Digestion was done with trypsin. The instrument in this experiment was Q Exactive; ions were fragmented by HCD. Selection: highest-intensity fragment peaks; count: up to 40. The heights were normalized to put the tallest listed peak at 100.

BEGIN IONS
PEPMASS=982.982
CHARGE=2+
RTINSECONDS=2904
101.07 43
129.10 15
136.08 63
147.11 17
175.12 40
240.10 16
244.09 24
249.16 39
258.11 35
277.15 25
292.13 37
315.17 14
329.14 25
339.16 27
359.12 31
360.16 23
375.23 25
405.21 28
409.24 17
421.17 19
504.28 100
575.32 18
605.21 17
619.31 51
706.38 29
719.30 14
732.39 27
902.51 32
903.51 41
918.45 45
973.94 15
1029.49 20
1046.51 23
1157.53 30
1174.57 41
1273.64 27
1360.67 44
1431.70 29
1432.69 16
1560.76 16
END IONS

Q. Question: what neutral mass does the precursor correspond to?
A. Evaluating 2 × (m/z − 1.00728) gives 1963.949 Da.

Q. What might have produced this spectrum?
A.
  IYQEASVQQGELN(deam)ELSR (confidence 0.99)

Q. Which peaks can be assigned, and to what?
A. y4 (504.28), imm(Y) (136.08), y5 (619.31), y8 (918.45), y12 (1360.67), imm(Q) (101.07), y10 (1174.57), y1 (175.12), a2 (249.16), int. YQ (292.13), int. QE (258.11), y10-NH3 (1157.53), y13 (1431.70), b3 (405.21), y11 (1273.64), y6 (732.39), y3 (375.23), b2 (277.15), int. QEA (329.14), y9 (1046.51), b9-H2O (1029.49), int. YQE (421.17), y14 (1560.76), int. QE-H2O (240.10), int. SVQ (315.17)

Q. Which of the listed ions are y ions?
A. y1, y3, y4, y5, y6, y8, y9, y10, y11, y12, y13 and y14.

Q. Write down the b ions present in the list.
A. b2 and b3.

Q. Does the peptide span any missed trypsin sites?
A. Count: 0.

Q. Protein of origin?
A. Nucleolar protein 14 homolog (l(3)07882, Q9VEJ2), residues 829 to 845.